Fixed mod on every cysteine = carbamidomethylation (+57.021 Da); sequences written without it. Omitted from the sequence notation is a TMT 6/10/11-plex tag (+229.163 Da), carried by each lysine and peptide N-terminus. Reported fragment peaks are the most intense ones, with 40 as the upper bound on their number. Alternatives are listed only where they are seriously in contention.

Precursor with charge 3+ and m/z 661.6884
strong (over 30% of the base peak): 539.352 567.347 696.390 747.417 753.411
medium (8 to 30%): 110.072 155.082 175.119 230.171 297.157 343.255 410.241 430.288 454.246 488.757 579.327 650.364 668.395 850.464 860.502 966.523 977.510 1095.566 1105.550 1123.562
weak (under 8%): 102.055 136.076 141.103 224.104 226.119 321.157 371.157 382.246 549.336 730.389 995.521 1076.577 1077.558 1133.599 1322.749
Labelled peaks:
175.12	y1 +R
579.33	y5
650.36	y6 +A
747.42	y7 +P
860.50	y8 +L
1076.58	y10 +SE
1133.60	y11 +G
343.26	b1 +L
430.29	b2 +S
567.35	b3 +H
696.39	b4 +E
753.41	b5 +G
850.46	b6 +P
454.25	b7++ +G
1123.56	b9 +SE
321.16	y2-NH3
730.39	y7-NH3
549.34	b3-H2O
488.76	b8-H2O++
1105.55	b9-H2O
539.35	a3
668.40	a4
1095.57	a9
155.08	int GP
226.12	int PAG
297.16	int PAGA
371.16	int PGSE
410.24	int PAGAL
102.06	E immonium
110.07	H immonium
136.08	Y immonium
230.17	cleaved tag
Sequences that fit:
1. LSHEGPGSELPAGALYR: 0.99
Formula: C85[13C]4H140N23[15N]O27
Calculated mass: 1982.0424 Da
Explained intensity: 89%
From protein: Dynactin subunit 1 (DCTN1, Q14203)
Location: 1134-1150

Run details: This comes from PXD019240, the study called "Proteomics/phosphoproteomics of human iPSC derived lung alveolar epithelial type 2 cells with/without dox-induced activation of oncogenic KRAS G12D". Sampled organism(s): Homo sapiens. Sample details: strain: iPSC line with NKX2-1 GFP and SFTPC tdTomato reporters; material: iPSC-derived alveolar epithelial type 2 cells; genotype: doxycycline-inducible KRAS G12D in AAVS1; extract: whole proteome; tmt mix: doxycycline vs vehicle. The protein sample was treated with trypsin for digestion. MS instrument: Q Exactive HF-X. Processing: isotope clusters collapsed and converted to charge 1; other peaks left as measured.